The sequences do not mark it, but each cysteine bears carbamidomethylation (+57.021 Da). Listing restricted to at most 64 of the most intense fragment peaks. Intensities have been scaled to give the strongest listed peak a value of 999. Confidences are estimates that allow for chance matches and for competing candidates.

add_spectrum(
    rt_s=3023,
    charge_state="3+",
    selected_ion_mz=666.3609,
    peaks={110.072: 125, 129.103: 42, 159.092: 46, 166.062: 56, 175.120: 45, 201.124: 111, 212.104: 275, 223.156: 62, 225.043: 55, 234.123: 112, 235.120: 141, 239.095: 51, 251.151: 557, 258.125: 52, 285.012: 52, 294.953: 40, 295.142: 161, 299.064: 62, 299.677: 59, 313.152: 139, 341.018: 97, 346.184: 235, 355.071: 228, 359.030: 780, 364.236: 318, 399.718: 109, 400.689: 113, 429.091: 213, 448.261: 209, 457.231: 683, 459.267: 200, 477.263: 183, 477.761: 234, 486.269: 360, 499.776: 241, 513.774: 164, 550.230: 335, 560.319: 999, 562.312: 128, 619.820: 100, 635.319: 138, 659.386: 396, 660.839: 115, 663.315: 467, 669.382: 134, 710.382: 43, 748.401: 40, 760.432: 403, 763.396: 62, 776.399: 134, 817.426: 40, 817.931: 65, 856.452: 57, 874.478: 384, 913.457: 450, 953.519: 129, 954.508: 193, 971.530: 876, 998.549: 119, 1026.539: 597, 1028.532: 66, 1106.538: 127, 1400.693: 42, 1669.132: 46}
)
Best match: LHIPHAEDIPNTVTLGNR, probability 99%
Mods: none; Monoisotopic mass: 1996.0490 Da; Precursor error: +5.9 ppm; Intensity explained: 73%; Backbone bonds with an ion: 14 of 17; From protein: Amine oxidase [copper-containing] 2 (AOC2, O75106); Organism: Homo sapiens
Peak labels: y5 = 560.319, y9 = 971.530, b8 2+ = 457.231, b9 = 1026.539, b2 = 251.151, internal-PHAEDI = 663.315, b8 = 913.457, y7 = 760.432, y6 = 659.386, y8 = 874.478, y9 2+ = 486.269, internal-PHAED = 550.230, b3 = 364.236, internal-PN = 212.104, y3 = 346.184, y4 = 459.267, y9-NH3 = 954.508, y9-H2O 2+ = 477.263, b9 2+ = 513.774, internal-PNT-H2O = 295.142, internal-PH = 235.120, internal-PNT = 313.152, b6 = 669.382, y9-H2O = 953.519, Imm-H = 110.072, a9 = 998.549, b12-H2O 2+ = 660.839, internal-TV = 201.124, b7 2+ = 399.718, b15-NH3 2+ = 817.931, a2 = 223.156, b5 2+ = 299.677, y1 = 175.120, b13-H2O 2+ = 710.382, y15 2+ = 817.426

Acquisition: The sample was prepared from Homo sapiens. Spectra were acquired by HCD fragmentation.